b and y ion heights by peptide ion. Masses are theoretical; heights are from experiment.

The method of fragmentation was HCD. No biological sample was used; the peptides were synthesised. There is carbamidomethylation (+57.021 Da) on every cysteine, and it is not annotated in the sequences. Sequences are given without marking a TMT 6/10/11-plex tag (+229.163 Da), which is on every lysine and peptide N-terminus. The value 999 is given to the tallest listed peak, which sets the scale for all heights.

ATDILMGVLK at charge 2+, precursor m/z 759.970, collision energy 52
301.207 <170> b1
376.276 <120> y1
402.255 <80> b2
445.291 <100> y6^2
489.360 <50> y2
517.282 <999> b3
630.366 <180> b4
645.450 <30> y4
743.450 <90> b5
874.491 <20> b6
931.512 <20> b7

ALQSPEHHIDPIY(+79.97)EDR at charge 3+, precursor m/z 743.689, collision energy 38
175.119 <390> y1
290.146 <100> y2
301.207 <120> b1
414.291 <110> b2
436.681 <20> y6^2
496.772 <330> b7^2
542.350 <160> b3
565.301 <240> b8^2
619.266 <90> y9^2
621.843 <60> b9^2
629.382 <280> b4
662.218 <40> y4
679.357 <270> b10^2
687.796 <30> y10^2
775.302 <20> y5
855.477 <430> b6
872.355 <999> y6
987.382 <240> y7
992.536 <340> b7
1027.975 <20> b15^2
1100.466 <180> y8
1237.525 <40> y9

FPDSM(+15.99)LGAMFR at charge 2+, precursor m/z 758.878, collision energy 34
175.119 <266> y1
322.187 <22> y2
377.239 <999> b1
453.228 <22> y3
570.762 <22> y10^2
581.286 <44> y5
589.318 <422> b3
676.350 <44> b4
694.370 <67> y6
823.386 <44> b5
928.438 <111> y8
1064.528 <22> b8
1140.518 <89> y10
1195.569 <22> b9